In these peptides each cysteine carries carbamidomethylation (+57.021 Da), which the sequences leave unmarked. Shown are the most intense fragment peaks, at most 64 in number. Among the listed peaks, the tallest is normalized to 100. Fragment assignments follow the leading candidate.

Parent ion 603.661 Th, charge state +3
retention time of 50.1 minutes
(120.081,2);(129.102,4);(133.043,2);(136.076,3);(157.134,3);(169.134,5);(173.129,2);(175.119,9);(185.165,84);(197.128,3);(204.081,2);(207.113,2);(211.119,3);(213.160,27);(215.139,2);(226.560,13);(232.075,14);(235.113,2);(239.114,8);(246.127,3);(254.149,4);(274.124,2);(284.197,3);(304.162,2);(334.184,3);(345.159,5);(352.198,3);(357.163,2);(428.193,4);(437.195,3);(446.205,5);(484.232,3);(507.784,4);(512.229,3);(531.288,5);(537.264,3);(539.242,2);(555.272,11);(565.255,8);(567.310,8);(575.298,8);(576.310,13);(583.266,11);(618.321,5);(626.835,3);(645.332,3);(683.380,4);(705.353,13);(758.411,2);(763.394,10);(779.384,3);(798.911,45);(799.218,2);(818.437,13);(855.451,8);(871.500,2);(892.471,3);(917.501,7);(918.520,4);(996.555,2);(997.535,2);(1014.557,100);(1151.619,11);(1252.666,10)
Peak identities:
y1 +R 175.119
y2 +E 304.162
y5 +GAV 531.288
y6 +S 618.321
y7 +S 705.353
y8 +L 818.437
y9 +V 917.501
y10 +P 1014.557
y10^2+ 507.784
y11 +H 1151.619
y11^2+ 576.310
y12 +T 1252.666
y12^2+ 626.835
y13^2+ +I 683.380
y14^2+ +C 763.394
y15^2+ +A 798.911
y16^2+ +I 855.451
b2 +VI 213.160
b3 +A 284.197
b8 892.471
y10-H2O 996.555
y10-NH3 997.535
y11-H2O^2+ 567.310
a2 185.165
PV-CO internal 169.134
PV internal 197.128
AC-CO internal 204.081
TH-CO internal 211.119
IT internal 215.139
AC internal 232.075
TH internal 239.114
CI-CO internal 246.127
CI internal 274.124
IAC internal 345.159
ITH internal 352.198
ACIT internal 446.205
CITH internal 512.229
imm. C(cam) 133.043
Matches: {"VIACITHPVLSSGAVER": 0.99}
Share of listed intensity explained: 81%
Cleavages seen: 14 of 16
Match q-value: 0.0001
Species: Fervidobacterium pennivorans
Order not shown by the fragments: G13-V15

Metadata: The sample material stems from Fervidobacterium pennivorans DSM 9078. Conditions of this sample: strain: DSM 9078; genome: CP003260. The protein sample was treated with trypsin for digestion. The mass spectrometer was Orbitrap Exploris 480.